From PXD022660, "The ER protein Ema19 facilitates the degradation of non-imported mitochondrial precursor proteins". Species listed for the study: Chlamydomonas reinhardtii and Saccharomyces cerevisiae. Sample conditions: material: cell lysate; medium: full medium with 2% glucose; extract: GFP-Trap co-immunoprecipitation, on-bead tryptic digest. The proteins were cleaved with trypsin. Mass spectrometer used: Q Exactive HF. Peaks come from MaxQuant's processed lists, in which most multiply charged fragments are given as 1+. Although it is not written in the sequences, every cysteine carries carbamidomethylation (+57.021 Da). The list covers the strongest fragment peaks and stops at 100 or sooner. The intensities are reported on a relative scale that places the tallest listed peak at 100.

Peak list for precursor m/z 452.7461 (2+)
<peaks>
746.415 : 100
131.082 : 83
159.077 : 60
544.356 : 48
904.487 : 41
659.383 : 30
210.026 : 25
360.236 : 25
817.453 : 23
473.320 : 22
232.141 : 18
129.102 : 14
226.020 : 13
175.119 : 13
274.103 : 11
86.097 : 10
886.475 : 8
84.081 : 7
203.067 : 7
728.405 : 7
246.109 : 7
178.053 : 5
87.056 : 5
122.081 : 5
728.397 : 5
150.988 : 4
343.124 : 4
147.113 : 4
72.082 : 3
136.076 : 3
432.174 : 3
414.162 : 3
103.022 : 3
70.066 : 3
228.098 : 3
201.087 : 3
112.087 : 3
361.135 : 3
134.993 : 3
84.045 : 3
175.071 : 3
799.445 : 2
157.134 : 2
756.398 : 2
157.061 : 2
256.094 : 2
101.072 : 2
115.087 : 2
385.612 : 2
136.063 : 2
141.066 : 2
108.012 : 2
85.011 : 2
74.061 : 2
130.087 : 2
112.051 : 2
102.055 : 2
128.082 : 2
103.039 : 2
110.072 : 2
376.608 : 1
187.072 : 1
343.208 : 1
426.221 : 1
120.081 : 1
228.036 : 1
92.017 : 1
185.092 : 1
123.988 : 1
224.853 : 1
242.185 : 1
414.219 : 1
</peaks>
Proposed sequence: SASDALKGR
P(correct): 0.99
Other contenders: nothing close
Mods: none | Monoisotopic mass: 903.4774 Da | Precursor mass error: +0.3 ppm | Explained intensity: 78% | Bond coverage: 8 of 8 | Source protein: Small ribosomal subunit protein eS1A (RPS1A, P33442) | Taxon: Saccharomyces cerevisiae | Measured neutral mass: 903.478 Da
Fragment ions:
175.119  y1
232.141  y2
360.236  y3
473.320  y4
544.356  y5
659.383  y6
746.415  y7
817.453  y8
159.077  b2
246.109  b3
361.135  b4
432.174  b5
343.208  y3-NH3
728.405  y7-H2O
799.445  y8-H2O
141.066  b2-H2O
228.098  b3-H2O
343.124  b4-H2O
414.162  b5-H2O
131.082  a2
904.487  precursor
175.071  internal-SD-CO
187.072  internal-DA
203.067  internal-SD
242.185  internal-LK
256.094  internal-ASD-H2O
274.103  internal-ASD
84.081  immonium K-NH3
86.097  immonium L/I
112.087  immonium R-NH3